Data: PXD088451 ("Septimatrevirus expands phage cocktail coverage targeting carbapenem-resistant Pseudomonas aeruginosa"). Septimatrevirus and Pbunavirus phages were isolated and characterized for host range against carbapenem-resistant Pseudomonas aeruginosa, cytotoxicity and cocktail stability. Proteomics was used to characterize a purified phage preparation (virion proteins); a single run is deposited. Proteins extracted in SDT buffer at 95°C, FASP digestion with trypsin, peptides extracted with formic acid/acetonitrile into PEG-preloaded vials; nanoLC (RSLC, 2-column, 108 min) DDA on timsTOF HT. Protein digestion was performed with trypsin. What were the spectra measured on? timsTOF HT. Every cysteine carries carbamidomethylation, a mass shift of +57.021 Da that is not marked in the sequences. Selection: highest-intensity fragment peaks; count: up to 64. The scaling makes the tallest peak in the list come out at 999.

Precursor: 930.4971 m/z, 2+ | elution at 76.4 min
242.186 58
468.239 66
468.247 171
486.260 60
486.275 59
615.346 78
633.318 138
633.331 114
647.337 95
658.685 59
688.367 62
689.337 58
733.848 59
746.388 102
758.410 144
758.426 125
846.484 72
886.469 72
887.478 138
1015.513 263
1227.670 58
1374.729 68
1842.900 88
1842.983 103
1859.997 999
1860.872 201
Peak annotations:
mz,ion
758.410,y7+
886.469,y8+ +Q
1015.513,y9+ +E
1227.670,y11+ +LV
1374.729,y12+ +F
486.260,b5+
633.318,b6+ +F
242.186,y2-H2O+
468.247,b5-H2O+
Interpretation: EGVTVFLVEQNANQALK
Confidence: fairly confident, 90%
Formula: C82H134N22O27
Calculated monoisotopic mass: 1858.9789 Da
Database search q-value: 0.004